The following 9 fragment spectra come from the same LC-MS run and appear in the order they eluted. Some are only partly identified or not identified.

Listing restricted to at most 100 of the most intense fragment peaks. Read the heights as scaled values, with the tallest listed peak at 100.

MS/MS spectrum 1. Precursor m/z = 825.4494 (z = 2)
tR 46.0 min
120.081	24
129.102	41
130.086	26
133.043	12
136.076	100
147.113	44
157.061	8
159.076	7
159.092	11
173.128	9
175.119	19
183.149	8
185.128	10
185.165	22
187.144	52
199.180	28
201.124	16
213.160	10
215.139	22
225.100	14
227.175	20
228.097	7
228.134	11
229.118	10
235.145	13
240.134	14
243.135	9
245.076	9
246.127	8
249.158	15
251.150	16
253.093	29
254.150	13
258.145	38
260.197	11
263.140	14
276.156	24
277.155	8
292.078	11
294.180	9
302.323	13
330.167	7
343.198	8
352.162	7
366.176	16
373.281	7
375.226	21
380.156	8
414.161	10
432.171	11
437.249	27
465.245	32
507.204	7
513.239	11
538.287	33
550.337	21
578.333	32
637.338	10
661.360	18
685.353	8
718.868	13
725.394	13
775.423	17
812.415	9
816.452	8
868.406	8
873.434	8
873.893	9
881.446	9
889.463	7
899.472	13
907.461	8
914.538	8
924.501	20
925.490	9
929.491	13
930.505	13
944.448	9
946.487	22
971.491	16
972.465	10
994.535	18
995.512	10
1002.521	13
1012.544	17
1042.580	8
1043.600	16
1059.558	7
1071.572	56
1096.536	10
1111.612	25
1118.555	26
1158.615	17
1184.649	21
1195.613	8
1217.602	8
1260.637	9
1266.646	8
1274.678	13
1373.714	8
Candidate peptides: {"LVDHLFSSLVYVEK with an M+1 precursor": "99%"}
Elemental formula: C78H121N17O22; Bond coverage: 10 of 13; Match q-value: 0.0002; Organism: Giardia duodenalis; Residues the ladder does not order: L1-V2, S7-L9
Identified fragments: immonium Y = 136.076, y9 = 1071.572, y1 = 147.113, y1-H2O = 129.102, y2-H2O = 258.145, y4 = 538.287, b5 = 578.333, b4 = 465.245, internal DH = 253.093, a4 = 437.249, y1-NH3 = 130.086, b10 = 1111.612, y2 = 276.156, immonium F = 120.081, a2 = 185.165, y3 = 375.226, a5 = 550.337, y10 = 1184.649, y8 = 924.501, b9-H2O = 994.535, y11 2+ = 661.360, b9 = 1012.544, internal HL = 251.150, internal SL = 201.124, internal DHL = 366.176, internal VY = 263.140, internal DH-CO = 225.100, b11 = 1274.678, b6 = 725.394, internal VY-CO = 235.145, y12 2+ = 718.868, internal VE = 229.118, b2 = 213.160, internal SL-CO = 173.128, b8-H2O = 881.446, internal VDH = 352.162

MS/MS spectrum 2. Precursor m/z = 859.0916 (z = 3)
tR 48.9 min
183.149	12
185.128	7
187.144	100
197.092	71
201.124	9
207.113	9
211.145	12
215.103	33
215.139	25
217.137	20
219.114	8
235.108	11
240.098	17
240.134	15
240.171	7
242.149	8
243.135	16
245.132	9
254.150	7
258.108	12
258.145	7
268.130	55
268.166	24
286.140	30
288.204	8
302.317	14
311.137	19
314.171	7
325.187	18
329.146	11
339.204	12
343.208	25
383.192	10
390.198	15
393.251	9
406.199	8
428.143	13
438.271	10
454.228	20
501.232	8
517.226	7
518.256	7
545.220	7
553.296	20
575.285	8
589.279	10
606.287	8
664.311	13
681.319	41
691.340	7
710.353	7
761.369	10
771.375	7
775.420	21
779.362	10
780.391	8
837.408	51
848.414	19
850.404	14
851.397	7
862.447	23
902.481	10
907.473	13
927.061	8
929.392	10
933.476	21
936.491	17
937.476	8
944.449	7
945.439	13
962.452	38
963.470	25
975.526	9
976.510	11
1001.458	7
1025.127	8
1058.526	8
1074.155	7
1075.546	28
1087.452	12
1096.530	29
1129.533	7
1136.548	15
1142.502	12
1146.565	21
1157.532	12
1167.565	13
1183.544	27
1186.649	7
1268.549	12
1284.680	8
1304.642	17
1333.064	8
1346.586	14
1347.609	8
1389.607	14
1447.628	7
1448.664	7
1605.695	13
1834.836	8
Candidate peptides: {"ESNDVTEATPLISAALNSNETELR with an M+1 precursor": "90%"}
Elemental formula: C106H176N30O44; Bond coverage: 9 of 23; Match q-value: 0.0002; Residues the ladder does not order: E1-V5, T6-L11, S13-A14, N19-E22, L23-R24
Identified fragments: y8 = 962.452, y9 = 1075.546, y10 = 1146.565, y7 = 848.414, y12 = 1304.642, b4-H2O = 428.143, y8-NH3 = 945.439, b11 = 1157.532, b9-H2O = 929.392, y6 = 761.369, y9-NH3 = 1058.526, y2 = 288.204, y8-H2O = 944.449, y10-NH3 = 1129.533, b5 = 545.220, a5 = 517.226

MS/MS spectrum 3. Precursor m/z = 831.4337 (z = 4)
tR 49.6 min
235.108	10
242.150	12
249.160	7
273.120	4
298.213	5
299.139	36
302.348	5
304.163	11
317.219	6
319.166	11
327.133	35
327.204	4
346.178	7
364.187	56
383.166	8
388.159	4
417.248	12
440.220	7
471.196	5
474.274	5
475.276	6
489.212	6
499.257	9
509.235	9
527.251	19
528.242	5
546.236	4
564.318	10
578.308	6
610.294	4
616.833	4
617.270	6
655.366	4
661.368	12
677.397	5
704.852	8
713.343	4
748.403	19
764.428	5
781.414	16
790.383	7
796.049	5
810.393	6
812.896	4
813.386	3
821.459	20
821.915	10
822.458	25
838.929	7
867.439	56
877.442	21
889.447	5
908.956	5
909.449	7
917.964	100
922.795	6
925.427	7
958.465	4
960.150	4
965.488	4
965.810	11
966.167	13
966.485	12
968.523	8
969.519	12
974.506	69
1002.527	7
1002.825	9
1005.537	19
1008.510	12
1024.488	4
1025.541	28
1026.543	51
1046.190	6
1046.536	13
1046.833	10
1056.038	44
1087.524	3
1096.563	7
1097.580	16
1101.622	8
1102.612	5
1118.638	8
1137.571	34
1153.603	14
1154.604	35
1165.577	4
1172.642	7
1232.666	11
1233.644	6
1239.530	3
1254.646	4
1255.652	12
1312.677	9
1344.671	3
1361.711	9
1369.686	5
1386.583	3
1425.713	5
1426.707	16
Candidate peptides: {"AIIQESEVDRDNAGLTALDHAVLNSELEAVK with an M+2 precursor": "35%", "anything else": "65%"}
Identified fragments: y28 3+ = 1008.510, y27 3+ = 965.810, y10 = 1101.622, y11 = 1172.642, y9 = 1002.527, y3 = 317.219, y26 3+ = 922.795, y11-NH3 2+ = 578.308, y29 3+ = 1046.190, y8 = 889.447, b3 = 298.213, y12 2+ = 655.366

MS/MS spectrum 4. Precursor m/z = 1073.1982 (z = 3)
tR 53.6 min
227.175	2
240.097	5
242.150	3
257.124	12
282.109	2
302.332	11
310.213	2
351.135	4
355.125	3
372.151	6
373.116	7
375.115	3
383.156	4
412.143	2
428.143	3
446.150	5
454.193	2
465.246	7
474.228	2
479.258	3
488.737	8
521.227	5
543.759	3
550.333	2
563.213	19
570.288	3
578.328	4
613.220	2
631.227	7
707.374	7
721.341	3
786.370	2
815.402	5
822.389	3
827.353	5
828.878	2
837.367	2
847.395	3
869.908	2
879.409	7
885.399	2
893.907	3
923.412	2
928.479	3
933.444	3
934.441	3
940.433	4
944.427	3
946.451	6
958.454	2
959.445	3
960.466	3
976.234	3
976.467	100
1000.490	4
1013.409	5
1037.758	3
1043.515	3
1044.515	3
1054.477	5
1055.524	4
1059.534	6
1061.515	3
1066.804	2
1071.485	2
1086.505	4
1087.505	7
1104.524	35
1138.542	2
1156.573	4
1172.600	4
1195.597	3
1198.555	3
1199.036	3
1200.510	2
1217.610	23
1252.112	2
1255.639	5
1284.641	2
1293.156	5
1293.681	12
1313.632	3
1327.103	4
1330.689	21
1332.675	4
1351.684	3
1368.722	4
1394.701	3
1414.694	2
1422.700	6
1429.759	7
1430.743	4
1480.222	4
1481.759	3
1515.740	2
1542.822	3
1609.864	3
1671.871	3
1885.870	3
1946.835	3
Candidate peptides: {"NAADGSDPVLMESEKELVIIQPGTSIC(+57.02)WR with an M+2 precursor": "99%"}
Elemental formula: C138H223N37O47S2; Bond coverage: 19 of 28; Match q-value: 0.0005; Residues the ladder does not order: N1-A2, G5-D7, P8-V9, S13-K15, S25-I26, C27-R29
Identified fragments: y8 = 976.467, y9 = 1104.524, y10 = 1217.610, y11 = 1330.689, b3 = 257.124, y8 2+ = 488.737, b7 = 631.227, y12 = 1429.759, y7 = 879.409, y9-NH3 = 1087.505, b4 = 372.151, y25 2+ = 1422.700, b3-NH3 = 240.097, y22 2+ = 1293.156, b9 = 827.353, y3 = 521.227, b10 = 940.433, y26 2+ = 1480.222, y9-H2O = 1086.505, y14 = 1671.871, y5 = 721.341, y6 = 822.389, y8-NH3 = 959.445, b18-H2O 2+ = 934.441, internal IQ = 242.150, b17 2+ = 893.907, y9-H2O 2+ = 543.759, internal DGSD = 375.115, b4-NH3 = 355.125, y13 = 1542.822, b18 = 1885.870, b17-NH3 2+ = 885.399, b10-NH3 = 923.412, b11 = 1071.485, y27 2+ = 1515.740, b5-NH3 = 412.143, b12 = 1200.510, y8-H2O = 958.454, b7-H2O = 613.220, b16 2+ = 837.367, internal II = 227.175, internal PVL = 310.213, y22-NH3 2+ = 1284.641

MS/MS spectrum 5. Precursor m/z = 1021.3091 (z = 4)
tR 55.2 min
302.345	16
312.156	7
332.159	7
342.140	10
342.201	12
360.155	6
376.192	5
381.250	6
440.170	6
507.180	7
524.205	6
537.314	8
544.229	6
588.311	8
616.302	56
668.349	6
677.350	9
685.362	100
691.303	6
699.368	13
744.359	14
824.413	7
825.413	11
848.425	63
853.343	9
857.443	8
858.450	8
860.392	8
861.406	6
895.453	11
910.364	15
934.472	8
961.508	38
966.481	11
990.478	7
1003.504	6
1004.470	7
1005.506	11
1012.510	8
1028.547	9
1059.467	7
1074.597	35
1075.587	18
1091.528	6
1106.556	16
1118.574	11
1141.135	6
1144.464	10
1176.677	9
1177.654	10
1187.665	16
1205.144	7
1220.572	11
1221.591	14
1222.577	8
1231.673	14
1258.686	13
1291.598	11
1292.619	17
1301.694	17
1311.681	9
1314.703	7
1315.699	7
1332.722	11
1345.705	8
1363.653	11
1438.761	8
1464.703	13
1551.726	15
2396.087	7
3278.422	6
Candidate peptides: {"NSSALPQHVALLTKPVPDVSLLAGPDNGTILLYPGQEVR with an M+2 precursor": "60%", "NSSALPQHVALLTKPVPDVSLLAGPDN(+0.98)GTILLYPGQEVR with an M+1 precursor": "30%"}
Deamidation and a 13C precursor both add about 1 Da.
Identified fragments (top candidate): y6 = 685.362, y7 = 848.425, y8 = 961.508, y9 = 1074.597, b21-H2O 2+ = 1075.587, y25-H2O 2+ = 1301.694, y10 = 1187.665, b12 = 1231.673, b11 = 1118.574, b10 = 1005.506, b13 = 1332.722, b4-H2O = 342.140, b23 2+ = 1176.677, b29-NH3 2+ = 1438.761, y5 = 588.311, b9 = 934.472, internal VPD = 312.156, b13-NH3 = 1315.699, b13-H2O = 1314.703, b22 2+ = 1141.135, y6-NH3 = 668.349, b4 = 360.155

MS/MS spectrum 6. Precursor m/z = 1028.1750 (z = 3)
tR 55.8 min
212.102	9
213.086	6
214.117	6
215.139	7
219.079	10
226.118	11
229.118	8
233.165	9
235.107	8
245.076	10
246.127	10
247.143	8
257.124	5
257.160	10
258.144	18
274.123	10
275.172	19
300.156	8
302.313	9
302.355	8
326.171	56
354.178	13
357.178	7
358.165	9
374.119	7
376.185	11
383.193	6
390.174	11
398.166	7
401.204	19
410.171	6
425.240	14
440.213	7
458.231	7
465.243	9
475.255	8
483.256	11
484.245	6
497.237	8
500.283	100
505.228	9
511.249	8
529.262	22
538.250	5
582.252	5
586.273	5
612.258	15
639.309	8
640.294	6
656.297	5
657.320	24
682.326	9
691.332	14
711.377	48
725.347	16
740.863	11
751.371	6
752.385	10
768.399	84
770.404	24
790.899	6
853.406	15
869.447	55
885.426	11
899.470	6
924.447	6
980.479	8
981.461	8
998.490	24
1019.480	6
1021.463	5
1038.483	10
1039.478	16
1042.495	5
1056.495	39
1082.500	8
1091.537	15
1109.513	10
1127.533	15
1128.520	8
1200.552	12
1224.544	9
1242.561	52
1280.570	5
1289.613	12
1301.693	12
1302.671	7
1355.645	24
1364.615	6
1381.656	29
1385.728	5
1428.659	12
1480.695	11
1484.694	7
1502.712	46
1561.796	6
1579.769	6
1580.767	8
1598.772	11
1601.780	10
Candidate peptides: {"ADLTGAQLDGNPLDVVFLDEETGPNPQQK with an M+1 precursor": "99%"}
Elemental formula: C133H209N35O49; Bond coverage: 19 of 28; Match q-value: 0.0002; Residues the ladder does not order: A1-L3, G5-A6, G10-N11, P12-D14, P24-N25, P26-Q27, Q28-K29
Identified fragments: y4 = 500.283, y7 = 768.399, internal PLD = 326.171, y8 = 869.447, y11 = 1242.561, y6 = 711.377, y13 = 1502.712, b11 = 1056.495, b14 = 1381.656, b7 = 657.320, y12 = 1355.645, b8 = 770.404, y9 = 998.490, b6 = 529.262, b4 = 401.204, y2 = 275.172, y2-NH3 = 258.144, b11-NH3 = 1039.478, y10 = 1127.533, internal PLDV = 425.240, internal PQQ = 354.178, internal PQ = 226.118, y4-NH3 = 483.256, internal FLD = 376.185, b9 = 885.426, internal DE = 245.076, y10-H2O = 1109.513, y14 = 1601.780, b11-H2O = 1038.483, y2-H2O = 257.160, internal FLDE = 505.228, y11-H2O = 1224.544, internal NP = 212.102, b3 = 300.156, b6-H2O = 511.249, internal VF = 247.143, y9-H2O = 980.479, internal VFLD = 475.255, y9-NH3 = 981.461, b7-H2O = 639.309, internal DL = 229.118, b5-H2O = 440.213, internal QLD = 357.178, internal DEE = 374.119, internal LT = 215.139, y13-H2O = 1484.694, b4-H2O = 383.193, b7-NH3 = 640.294, b10-H2O = 924.447, b16-H2O = 1561.796, y7-NH3 = 751.371, internal QQ = 257.124

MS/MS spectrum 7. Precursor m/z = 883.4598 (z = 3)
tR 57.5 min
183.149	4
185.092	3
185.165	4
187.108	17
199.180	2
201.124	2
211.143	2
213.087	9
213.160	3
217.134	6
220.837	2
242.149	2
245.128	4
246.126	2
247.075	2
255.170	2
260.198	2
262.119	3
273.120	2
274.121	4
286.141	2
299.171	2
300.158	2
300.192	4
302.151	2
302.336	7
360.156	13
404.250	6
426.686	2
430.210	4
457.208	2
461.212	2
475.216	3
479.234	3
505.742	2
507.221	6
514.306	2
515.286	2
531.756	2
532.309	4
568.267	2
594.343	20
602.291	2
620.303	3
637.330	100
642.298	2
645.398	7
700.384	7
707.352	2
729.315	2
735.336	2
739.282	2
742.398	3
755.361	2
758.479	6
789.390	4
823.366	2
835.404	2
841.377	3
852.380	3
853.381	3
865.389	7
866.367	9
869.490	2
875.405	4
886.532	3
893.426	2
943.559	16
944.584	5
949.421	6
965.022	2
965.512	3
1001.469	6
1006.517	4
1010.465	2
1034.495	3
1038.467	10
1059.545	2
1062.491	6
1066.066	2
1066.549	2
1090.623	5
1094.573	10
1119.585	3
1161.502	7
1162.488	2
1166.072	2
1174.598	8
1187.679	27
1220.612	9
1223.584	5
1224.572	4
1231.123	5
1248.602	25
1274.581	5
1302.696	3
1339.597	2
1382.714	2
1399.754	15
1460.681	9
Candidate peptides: {"SVLC(+57.02)GSDRYPLPDPFGQLLQGSLK with an M+1 precursor": "99%"}
Elemental formula: C118H187N31O36S; Bond coverage: 19 of 23; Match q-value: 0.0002; Organism: Giardia duodenalis; Residues the ladder does not order: S1-V2, S6-D7, G21-S22, L23-K24
Identified fragments: y11 = 1187.679, b11 = 1248.602, y11 2+ = 594.343, b2 = 187.108, y9 = 943.559, y13 = 1399.754, internal DPF = 360.156, b9 = 1038.467, y20 2+ = 1094.573, internal PD = 213.087, a11 = 1220.612, b13 = 1460.681, y21 2+ = 1174.598, y6 = 645.398, y13 2+ = 700.384, y7 = 758.479, internal PF-CO = 217.134, y4 = 404.250, y10 = 1090.623, y22 2+ = 1231.123, b8 = 875.405, b3 = 300.192, internal VL-CO = 185.165, internal PL-CO = 183.149, y5 = 532.309, internal LC(+57.02) = 274.121, internal VLC(+57.02)G = 430.210, internal PF = 245.128, y12 = 1302.696, internal VL = 213.160, y8 = 886.532, internal PD-CO = 185.092, y17 2+ = 965.022, internal QL = 242.149, b10 2+ = 568.267, y19 2+ = 1066.066, internal PFG = 302.151, internal SL = 201.124, internal PL = 211.143, internal PDPF = 457.208, y5-NH3 = 515.286, y2 = 260.198, y21-NH3 2+ = 1166.072, internal GQL = 299.171, y5-H2O = 514.306, internal LC(+57.02)-CO = 246.126, y13-NH3 = 1382.714, internal QGS = 273.120

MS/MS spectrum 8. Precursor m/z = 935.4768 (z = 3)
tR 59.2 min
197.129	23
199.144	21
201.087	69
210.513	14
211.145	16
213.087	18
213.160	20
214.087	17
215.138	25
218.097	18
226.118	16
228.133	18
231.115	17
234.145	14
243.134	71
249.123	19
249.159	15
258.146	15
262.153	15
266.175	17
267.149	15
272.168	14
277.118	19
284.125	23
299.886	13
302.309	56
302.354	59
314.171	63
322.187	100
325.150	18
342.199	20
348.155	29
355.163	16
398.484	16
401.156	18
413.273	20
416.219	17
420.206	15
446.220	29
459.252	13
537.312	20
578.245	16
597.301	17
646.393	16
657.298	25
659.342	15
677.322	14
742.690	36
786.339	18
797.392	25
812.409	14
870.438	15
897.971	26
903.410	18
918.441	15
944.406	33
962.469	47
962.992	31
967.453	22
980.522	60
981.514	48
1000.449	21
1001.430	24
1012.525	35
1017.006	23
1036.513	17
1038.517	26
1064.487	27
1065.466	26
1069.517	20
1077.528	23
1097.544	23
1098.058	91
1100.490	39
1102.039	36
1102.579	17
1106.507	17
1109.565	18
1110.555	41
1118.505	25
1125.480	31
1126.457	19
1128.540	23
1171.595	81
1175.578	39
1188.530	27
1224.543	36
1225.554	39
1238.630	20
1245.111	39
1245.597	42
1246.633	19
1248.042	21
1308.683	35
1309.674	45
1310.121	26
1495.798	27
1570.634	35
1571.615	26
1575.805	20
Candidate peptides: {"IAEFFGDVEGIESVAKEPLIYGDFR with an M+3 precursor": "90%"}
Elemental formula: C130H193N29O40; Bond coverage: 8 of 24; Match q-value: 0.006; Residues the ladder does not order: I1-E3, G6-I11, E12-V14, A15-K16, P18-I20, Y21-D23, F24-R25
Identified fragments: y2 = 322.187, b3 = 314.171, y8 = 980.522, y11 = 1308.683, y5 = 657.298, y20 2+ = 1097.544, y9 = 1109.565, y14 2+ = 812.409

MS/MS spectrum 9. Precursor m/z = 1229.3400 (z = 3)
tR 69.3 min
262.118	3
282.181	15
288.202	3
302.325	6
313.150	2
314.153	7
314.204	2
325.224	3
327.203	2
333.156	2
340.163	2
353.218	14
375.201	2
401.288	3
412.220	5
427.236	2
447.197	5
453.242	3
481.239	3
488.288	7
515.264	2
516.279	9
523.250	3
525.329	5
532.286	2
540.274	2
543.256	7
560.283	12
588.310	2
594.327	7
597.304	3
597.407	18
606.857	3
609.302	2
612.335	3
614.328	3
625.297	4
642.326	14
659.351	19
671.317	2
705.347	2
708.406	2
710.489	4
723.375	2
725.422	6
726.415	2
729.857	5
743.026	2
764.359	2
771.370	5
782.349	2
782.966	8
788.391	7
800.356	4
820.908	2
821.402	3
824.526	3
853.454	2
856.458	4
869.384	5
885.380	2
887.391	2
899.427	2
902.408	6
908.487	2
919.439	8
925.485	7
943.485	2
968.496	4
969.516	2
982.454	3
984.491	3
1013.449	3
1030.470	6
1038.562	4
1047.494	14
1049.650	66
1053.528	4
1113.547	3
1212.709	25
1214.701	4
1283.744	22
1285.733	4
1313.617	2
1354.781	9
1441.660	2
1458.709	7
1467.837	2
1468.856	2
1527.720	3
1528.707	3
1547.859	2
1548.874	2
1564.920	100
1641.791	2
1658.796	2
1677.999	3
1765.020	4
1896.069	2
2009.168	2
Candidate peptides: {"ANFNLVEMQPTNVSLLM(+15.99)SIPLAAYPQNLPVLIR with an M+3 precursor": "90%"}
Elemental formula: C167H272N42O47S2; Bond coverage: 21 of 32; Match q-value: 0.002; Residues the ladder does not order: A1-F3, P10-V13, S14-L15, L16-M17, P20-L21, P25-Q26, P29-V30, I32-R33
Identified fragments: y14 = 1564.920, y9 = 1049.650, y10 = 1212.709, y11 = 1283.744, b6 = 659.351, y5 = 597.407, internal PLA = 282.181, b9 = 1047.494, internal PLAA = 353.218, b6-NH3 = 642.326, b5 = 560.283, internal PLAAY = 516.279, y12 = 1354.781, b8 = 919.439, y14 2+ = 782.966, b5-NH3 = 543.256, b13 = 1458.709, b7 = 788.391, b8-NH3 = 902.408, b9-NH3 = 1030.470, internal PTNV = 412.220, y9 2+ = 525.329, b7-NH3 = 771.370, b4 = 447.197, y16 = 1765.020, y6 = 710.489, y7 = 824.526, y15 = 1677.999, b14-NH3 = 1528.707, internal PQNL = 453.242, y3 = 401.288, internal NF = 262.118, y2 = 288.202, y10 2+ = 606.857, internal PTNVSL = 612.335, b14-H2O = 1527.720, a5 = 532.286, b15 = 1658.796, internal PTN = 313.150, b15-NH3 = 1641.791, internal PQN = 340.163, internal FNL = 375.201, b13-NH3 = 1441.660, internal SLL = 314.204, b3 = 333.156, internal NLV = 327.203

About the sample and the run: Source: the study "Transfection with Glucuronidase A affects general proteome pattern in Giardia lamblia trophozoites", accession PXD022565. The specimen is from Giardia duodenalis assemblage B. Proteolytic enzyme: trypsin. Instrument used: Q Exactive HF. Fragmentation used: HCD.